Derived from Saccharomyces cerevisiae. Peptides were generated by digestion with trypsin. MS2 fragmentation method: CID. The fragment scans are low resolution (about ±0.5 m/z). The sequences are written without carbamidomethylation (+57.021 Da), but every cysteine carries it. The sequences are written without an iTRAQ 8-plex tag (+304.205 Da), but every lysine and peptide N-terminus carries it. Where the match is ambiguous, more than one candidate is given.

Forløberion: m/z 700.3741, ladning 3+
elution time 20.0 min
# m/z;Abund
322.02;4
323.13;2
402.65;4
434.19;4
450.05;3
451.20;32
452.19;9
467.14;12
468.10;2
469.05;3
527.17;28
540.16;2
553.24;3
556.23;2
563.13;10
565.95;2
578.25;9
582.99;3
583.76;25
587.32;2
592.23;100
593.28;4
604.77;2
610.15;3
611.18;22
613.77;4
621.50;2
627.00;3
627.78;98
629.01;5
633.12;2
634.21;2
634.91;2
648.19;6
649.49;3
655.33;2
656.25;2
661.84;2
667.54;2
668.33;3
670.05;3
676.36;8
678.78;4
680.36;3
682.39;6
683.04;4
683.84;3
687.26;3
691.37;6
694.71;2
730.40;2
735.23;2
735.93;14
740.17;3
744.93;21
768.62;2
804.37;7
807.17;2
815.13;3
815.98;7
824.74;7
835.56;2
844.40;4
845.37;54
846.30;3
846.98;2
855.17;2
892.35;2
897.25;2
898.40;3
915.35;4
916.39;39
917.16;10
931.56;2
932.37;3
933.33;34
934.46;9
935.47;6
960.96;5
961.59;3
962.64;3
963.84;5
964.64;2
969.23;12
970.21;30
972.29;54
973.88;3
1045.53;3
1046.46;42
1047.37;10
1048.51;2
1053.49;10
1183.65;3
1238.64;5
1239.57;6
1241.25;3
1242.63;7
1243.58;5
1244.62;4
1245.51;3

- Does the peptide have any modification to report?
  No, none.

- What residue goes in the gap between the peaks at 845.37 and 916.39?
  The step is 71.02; alanine (A) has residue mass 71.04 and matches it.

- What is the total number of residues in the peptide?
  A total of 12 residues.

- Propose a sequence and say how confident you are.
  - EELQEIHAFSCK, probability 0.99

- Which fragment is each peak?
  {"451.20": "y1", "611.18": "y2", "845.37": "y4", "916.39": "y5", "1053.49": "y6", "527.17": "y6^2+", "563.13": "b2", "676.36": "b3", "804.37": "b4", "933.33": "b5", "467.14": "b5^2+", "1046.46": "b6", "1183.65": "b7", "592.23": "b7^2+", "627.78": "b8^2+", "744.93": "b10^2+", "898.40": "y5-18", "915.35": "b5-18", "735.93": "b10-18^2+", "452.19": "y1 13C", "846.30": "y4 13C", "934.46": "b5 13C", "1047.37": "b6 13C"}

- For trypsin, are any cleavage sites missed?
  Zero missed sites.

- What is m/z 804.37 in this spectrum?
  Identity of m/z 804.37: b4 - the first 4 residues (EELQ), charge 1+.

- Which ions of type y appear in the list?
  y1, y2, y4, y5 and y6.

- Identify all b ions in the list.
  b2, b3, b4, b5, b6, b7, b8 and b10.